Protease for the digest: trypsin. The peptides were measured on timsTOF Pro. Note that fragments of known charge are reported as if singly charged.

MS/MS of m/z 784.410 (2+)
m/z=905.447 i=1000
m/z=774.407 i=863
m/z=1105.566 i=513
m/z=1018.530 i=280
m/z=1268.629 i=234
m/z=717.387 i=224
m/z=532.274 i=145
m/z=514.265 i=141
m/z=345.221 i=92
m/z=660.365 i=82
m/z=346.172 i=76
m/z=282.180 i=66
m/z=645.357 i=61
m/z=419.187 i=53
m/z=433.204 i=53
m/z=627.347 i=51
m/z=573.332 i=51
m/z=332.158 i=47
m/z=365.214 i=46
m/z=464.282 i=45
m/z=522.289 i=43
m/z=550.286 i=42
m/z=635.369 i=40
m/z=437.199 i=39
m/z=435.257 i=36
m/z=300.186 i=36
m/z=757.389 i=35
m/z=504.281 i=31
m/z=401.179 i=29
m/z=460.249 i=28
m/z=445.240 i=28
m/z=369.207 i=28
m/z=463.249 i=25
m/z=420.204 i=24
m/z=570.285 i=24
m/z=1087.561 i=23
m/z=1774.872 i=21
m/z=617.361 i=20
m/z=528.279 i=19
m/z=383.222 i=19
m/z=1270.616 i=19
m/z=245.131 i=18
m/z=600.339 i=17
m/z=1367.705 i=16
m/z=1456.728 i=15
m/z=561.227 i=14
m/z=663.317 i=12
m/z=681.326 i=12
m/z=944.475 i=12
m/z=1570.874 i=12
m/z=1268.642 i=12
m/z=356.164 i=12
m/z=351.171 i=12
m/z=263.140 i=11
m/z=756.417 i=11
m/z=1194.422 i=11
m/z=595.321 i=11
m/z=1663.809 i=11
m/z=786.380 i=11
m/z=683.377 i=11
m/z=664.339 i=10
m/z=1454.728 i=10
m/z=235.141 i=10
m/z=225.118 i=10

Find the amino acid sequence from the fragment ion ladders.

Precursor: m/z 784.410; charge: 2+; neutral mass: 1566.805 Da.

y-ion ladder, read starting at the C-terminus, from H2O plus a proton (19.018):
y ion 345.221: +326.203 = an unassigned stretch
y ion 460.249: +115.028 = D
y ion 573.332: +113.083 = L/I
y ion 660.365: +87.033 = S
y ion 717.387: +57.022 = G
y ion 774.407: +57.020 = G
y ion 905.447: +131.040 = M
y ion 1018.530: +113.083 = L/I
y ion 1105.566: +87.036 = S
y ion 1268.629: +163.063 = Y
y ion 1367.705: +99.076 = V
y ion 1454.728: +87.023 = S
Step from the last y ion to MH+: 113.08 = L/I

b fragments, read from the N-terminus, starting with one proton (1.007):
b ion 463.249: +462.242 = an unassigned stretch
b ion 550.286: +87.037 = S

Reading, N- to C-terminus: LSVYSLMGGSLD[gap 326.203] (unresolved stretches are given as masses). L is written for L/I.

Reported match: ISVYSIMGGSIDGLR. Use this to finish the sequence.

GLR accounts for the 326.203 gap (calc. 326.207).
Total: 1566.808 Da calculated, 1566.805 Da from the precursor.

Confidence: very high, 99%
Fragment annotation: int. VY-CO at 235.14, int. IM at 245.13, int. VY at 263.14, b3-H2O+ at 282.18, y3+ at 345.22, a4+ at 435.26, int. SVYS at 437.20, b4-H2O+ at 445.24, y4+ at 460.25, b4+ at 463.25, a5+ at 522.29, b5-H2O+ at 532.27, b5+ at 550.29, y5+ at 573.33, b6-H2O+ at 645.36, y6+ at 660.37, y7+ at 717.39, y8-NH3+ at 757.39, y8+ at 774.41, y9+ at 905.45, y10+ at 1018.53, y11-H2O+ at 1087.56, y11+ at 1105.57, y12+ at 1268.63, y13+ at 1367.71, y14+ at 1454.73